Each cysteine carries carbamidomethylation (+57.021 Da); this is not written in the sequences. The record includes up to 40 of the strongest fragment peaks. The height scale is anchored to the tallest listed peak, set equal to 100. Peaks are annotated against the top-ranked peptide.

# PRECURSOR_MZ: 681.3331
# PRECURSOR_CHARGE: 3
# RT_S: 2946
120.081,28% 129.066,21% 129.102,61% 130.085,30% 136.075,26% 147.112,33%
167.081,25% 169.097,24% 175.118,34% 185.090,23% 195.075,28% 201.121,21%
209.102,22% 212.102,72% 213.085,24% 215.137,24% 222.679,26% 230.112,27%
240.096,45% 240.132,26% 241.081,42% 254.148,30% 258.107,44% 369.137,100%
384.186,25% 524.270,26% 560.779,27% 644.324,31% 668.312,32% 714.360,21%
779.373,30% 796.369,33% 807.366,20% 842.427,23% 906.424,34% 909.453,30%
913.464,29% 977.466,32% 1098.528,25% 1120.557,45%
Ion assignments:
m/z 129.102: y(1)-H2O
m/z 130.085: y(1)-NH3
m/z 147.112: y(1)
m/z 230.112: a(2)
m/z 240.096: b(2)-H2O
m/z 241.081: b(2)-NH3
m/z 258.107: b(2)
m/z 369.137: b(3)-NH3
m/z 524.270: b(10)-H2O(2+)
m/z 779.373: y(14)(2+)
m/z 807.366: y(6)
m/z 842.427: y(7)-CH4SO
m/z 906.424: y(7)
m/z 913.464: y(8)-CH4SO
m/z 977.466: y(8)
First choice: QEQVTTAVAHAVEQQM[Oxidation]QK 90%
Formula: C84H140N26O31S
Monoisotopic mass: 2040.9899 Da
Bond coverage: 6 of 17
Neutral mass: 2040.977 Da
Stretches of unproven order: Q1-E2, Q3-V4, T5-H10, E13-Q17
Likely interfering peptide: LEPNLQAQMYR (2+, m/z 681.84): y(1) 175.118, y(5) 668.312, y(6) 796.369, y(7) 909.453, y(9) 1120.557

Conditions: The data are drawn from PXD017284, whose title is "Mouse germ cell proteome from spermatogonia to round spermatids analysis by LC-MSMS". The biological source of the sample is Mus musculus. Sample details: material: male germ cells; fraction: fraction 2. Proteins were subjected to digestion with trypsin. The fragmentation method was HCD, and the measurements were made on Q Exactive HF.